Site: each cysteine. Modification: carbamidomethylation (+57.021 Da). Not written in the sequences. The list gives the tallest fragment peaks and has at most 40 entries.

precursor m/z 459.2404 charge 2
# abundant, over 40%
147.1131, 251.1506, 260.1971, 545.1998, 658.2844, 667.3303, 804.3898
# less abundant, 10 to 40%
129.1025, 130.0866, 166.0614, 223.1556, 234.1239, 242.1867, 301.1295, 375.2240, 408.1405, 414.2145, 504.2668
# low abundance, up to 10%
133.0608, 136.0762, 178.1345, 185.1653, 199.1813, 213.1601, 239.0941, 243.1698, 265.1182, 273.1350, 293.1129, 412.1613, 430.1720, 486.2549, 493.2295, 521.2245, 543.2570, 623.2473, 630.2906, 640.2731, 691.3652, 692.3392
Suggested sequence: LHYEDLK
Confidence in the match: good
Next best: none in contention
Formula: C42H64N10O13
Calculated mass: 916.4654 Da
Precursor error: +0.9 ppm
Explained intensity: 88%
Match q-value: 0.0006
Order not shown by the fragments: none
Annotated peaks:
| m/z | ion |
|---|---|
| 147.1131 | y1 |
| 260.1971 | y2 |
| 375.2240 | y3 |
| 504.2668 | y4 |
| 667.3303 | y5 |
| 804.3898 | y6 |
| 251.1506 | b2 |
| 414.2145 | b3 |
| 543.2570 | b4 |
| 658.2844 | b5 |
| 129.1025 | y1-H2O |
| 130.0866 | y1-NH3 |
| 242.1867 | y2-H2O |
| 243.1698 | y2-NH3 |
| 486.2549 | y4-H2O |
| 640.2731 | b5-H2O |
| 223.1556 | a2 |
| 630.2906 | a5 |
| 265.1182 | int YE-CO |
| 273.1350 | int HY-CO |
| 293.1129 | int YE |
| 301.1295 | int HY |
| 408.1405 | int YED |
| 412.1613 | int HYE-H2O |
| 430.1720 | int HYE |
| 521.2245 | int YEDL |
| 545.1998 | int HYED |
| 136.0762 | imm Y |

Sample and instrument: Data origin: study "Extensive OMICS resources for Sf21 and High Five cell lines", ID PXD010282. Organisms in this study: Spodoptera frugiperda and Trichoplusia ni. Sample details: strain: High Five; material: cells; extract: tryptic peptides, high pH reversed-phase prefractionated; method: MaxQuant Andromeda peak list, HCD FTMS. Peptides were produced with trypsin as the protease. Multiply charged fragments may be listed at their singly charged m/z, since the data were charge-deconvoluted.